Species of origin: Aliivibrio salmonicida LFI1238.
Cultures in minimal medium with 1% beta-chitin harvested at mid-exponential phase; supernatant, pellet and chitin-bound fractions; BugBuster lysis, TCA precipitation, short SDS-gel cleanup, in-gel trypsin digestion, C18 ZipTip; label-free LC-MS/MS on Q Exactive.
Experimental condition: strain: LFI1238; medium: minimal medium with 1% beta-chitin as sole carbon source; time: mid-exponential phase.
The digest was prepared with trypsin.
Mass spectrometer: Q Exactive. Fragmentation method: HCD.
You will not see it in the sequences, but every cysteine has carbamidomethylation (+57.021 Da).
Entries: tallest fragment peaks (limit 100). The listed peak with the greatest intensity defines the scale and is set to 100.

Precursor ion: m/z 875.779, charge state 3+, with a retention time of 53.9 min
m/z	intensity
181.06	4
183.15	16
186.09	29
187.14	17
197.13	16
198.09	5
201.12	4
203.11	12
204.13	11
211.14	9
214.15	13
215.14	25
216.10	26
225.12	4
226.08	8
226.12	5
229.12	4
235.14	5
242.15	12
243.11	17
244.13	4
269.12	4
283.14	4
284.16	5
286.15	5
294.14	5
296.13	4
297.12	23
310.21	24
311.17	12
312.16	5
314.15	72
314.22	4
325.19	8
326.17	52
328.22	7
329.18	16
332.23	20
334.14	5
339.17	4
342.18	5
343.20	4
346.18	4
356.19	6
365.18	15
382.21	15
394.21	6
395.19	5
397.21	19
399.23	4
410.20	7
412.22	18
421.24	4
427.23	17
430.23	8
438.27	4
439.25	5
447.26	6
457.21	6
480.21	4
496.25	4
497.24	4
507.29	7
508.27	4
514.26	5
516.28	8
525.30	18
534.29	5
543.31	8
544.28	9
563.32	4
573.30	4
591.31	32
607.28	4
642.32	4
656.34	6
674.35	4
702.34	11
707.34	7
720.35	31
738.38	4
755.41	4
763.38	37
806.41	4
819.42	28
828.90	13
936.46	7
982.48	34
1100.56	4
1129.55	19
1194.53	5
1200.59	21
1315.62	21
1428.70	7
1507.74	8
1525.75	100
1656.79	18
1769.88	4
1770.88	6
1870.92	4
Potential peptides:
1. ANQLSQLTLMPLDAFYVEGSDKGK (confidence 99%)
Monoisotopic mass: 2624.3156 Da
Share of listed intensity explained: 82%
Bonds covered: 21 of 23
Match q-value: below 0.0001
Source protein: Cytochrome c (VSAL_II0462, B6ER86)
Protein's organism: Aliivibrio salmonicida
Observed mass: 2624.315 Da
Assignments:
- y2, 204.13
- y3, 332.23
- y4, 447.26
- y5, 534.29
- y6, 591.31
- y7, 720.35
- y8, 819.42
- y9, 982.48
- y10, 1129.55
- y11, 1200.59
- y12, 1315.62
- y13, 1428.70
- y14, 1525.75
- y14 2+, 763.38
- y15, 1656.79
- y15 2+, 828.90
- y16, 1769.88
- y17, 1870.92
- b2, 186.09
- b3, 314.15
- b4, 427.23
- b5, 514.26
- b6, 642.32
- b7, 755.41
- y3-H2O, 314.22
- y4-NH3, 430.23
- y5-H2O, 516.28
- y6-H2O, 573.30
- y7-H2O, 702.34
- y14-H2O, 1507.74
- b3-H2O, 296.13
- b3-NH3, 297.12
- b4-NH3, 410.20
- b5-H2O, 496.25
- b5-NH3, 497.24
- b7-NH3, 738.38
- a3, 286.15
- a4, 399.23
- internal PL-CO, 183.15
- internal LT-CO, 187.14
- internal LT-H2O, 197.13
- internal SQ-H2O, 198.09
- internal LS, 201.12
- internal PL, 211.14
- internal QL-CO, 214.15
- internal LT, 215.14
- internal SQ, 216.10
- internal LD, 229.12
- internal QL, 242.15
- internal NQ, 243.11
- internal DK, 244.13
- internal LTL-H2O, 310.21
- internal QLS-H2O, 311.17
- internal QLT-H2O, 325.19
- internal PLD, 326.17
- internal LTL, 328.22
- internal QLS, 329.18
- internal DAF, 334.14
- internal LMP, 342.18
- internal QLT, 343.20
- internal TLM, 346.18
- internal NQL, 356.19
- internal PLDA, 397.21
- internal MPLD, 457.21
- internal PLDAF, 544.28
- internal PLDAFY, 707.34
- y16 M+1, 1770.88